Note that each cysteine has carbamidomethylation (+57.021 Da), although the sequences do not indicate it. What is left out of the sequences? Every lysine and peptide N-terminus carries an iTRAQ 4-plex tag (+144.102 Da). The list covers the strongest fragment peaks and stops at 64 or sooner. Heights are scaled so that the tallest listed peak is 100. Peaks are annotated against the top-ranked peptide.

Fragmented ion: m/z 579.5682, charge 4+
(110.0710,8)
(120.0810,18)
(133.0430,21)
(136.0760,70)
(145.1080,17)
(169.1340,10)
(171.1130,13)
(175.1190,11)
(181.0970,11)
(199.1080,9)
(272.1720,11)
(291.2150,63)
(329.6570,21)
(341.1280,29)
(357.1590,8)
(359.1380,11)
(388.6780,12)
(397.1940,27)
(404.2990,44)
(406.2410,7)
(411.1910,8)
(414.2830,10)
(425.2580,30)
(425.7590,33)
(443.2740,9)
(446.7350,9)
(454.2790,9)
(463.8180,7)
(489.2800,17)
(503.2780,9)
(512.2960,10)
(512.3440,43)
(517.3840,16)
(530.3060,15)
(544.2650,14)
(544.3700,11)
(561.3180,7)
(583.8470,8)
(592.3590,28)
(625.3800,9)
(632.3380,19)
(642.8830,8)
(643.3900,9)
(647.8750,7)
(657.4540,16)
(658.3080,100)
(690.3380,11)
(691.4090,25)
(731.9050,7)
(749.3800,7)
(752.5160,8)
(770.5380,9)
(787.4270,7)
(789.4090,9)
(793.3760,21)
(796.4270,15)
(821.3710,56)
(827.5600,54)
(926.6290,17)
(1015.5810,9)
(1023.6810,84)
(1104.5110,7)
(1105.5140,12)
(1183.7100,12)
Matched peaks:
110.0710	immonium H
120.0810	immonium F
133.0430	immonium C(cam)
136.0760	immonium Y
145.1080	whole tag
171.1130	GL internal
175.1190	y1
181.0970	PT-H2O internal
199.1080	PT internal
272.1720	y2
329.6570	b4^2
341.1280	PTC-H2O internal
357.1590	CPV internal
359.1380	PTC internal
397.1940	b2
411.1910	b5^2
414.2830	y6^2
463.8180	y7^2
512.3440	y8^2
544.2650	b3
544.3700	y3
583.8470	y9-NH3^2
592.3590	y9^2
642.8830	y10^2
643.3900	y10^2 M+1
657.4540	y4
658.3080	b4
691.4090	y11^2
752.5160	PVGLIK internal
770.5380	y5
793.3760	a5
821.3710	b5
827.5600	y6
926.6290	y7
1023.6810	y8
1183.7100	y9
Candidate: HDFNYLPTCPVGLIKPR (high)
Molecular formula: C101[13C]6H167N27[15N]2O26S
Calculated mass: 2314.2500 Da
Precursor error: -2.7 ppm
Source protein: Stabilizer of axonemal microtubules 1 (Saxo1, B1AXP3)
Protein's organism: Mus musculus
Observed mass: 2314.244 Da

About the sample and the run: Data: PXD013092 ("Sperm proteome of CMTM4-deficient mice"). The sample analysed here came from Mus musculus. Sample conditions: material: sperm; itraq mix: Cmtm4 knockout and wild type. The digesting enzyme was trypsin. Note that the instrument was Q Exactive.